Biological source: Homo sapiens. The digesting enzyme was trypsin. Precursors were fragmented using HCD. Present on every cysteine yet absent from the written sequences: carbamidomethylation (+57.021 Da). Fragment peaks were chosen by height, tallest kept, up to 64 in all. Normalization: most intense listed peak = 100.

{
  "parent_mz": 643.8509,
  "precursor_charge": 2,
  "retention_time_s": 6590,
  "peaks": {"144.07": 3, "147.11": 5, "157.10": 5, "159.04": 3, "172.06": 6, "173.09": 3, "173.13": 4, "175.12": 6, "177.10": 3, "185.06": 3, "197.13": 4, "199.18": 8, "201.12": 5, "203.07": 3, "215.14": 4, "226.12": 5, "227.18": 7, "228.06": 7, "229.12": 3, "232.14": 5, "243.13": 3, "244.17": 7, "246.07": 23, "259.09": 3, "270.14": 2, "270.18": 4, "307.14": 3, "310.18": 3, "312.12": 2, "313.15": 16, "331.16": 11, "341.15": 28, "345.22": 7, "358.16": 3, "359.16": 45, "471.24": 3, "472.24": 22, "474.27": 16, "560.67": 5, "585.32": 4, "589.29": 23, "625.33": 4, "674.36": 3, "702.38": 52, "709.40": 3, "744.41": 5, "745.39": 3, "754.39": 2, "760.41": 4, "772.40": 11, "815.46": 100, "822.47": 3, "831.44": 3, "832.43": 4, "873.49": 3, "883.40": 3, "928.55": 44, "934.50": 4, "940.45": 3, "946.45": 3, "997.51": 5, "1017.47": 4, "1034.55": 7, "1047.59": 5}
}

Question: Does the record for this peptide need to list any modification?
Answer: Yes. Modification entry: carbamylation on the N-terminus.

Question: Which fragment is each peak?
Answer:
- y1 +R, 175.12
- y2 +G, 232.14
- y3 +L, 345.22
- y4 +E, 474.27
- y5 +D, 589.29
- y6 +I, 702.38
- y7 +I, 815.46
- y8 +I, 928.55
- b1 +(carb)-D, 159.04
- b2 +S, 246.07
- b3 +L, 359.16
- b4 +I, 472.24
- b5 +I, 585.32
- b2-18, 228.06
- b3-18, 341.15
- a3, 331.16
- internal SL-28, 173.13
- internal LI-28, 199.18
- internal SL, 201.12
- internal EL-28, 215.14
- internal LI, 227.18
- internal ID, 229.12
- internal EL, 243.13
- internal IDE, 358.16
- internal IIDE, 471.24

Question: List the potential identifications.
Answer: (carb)-DSLIIIDELGR
Confidence in the match: 0.99

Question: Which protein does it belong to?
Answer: DNA mismatch repair protein Msh2 (MSH2, P43246), residues 742 to 752.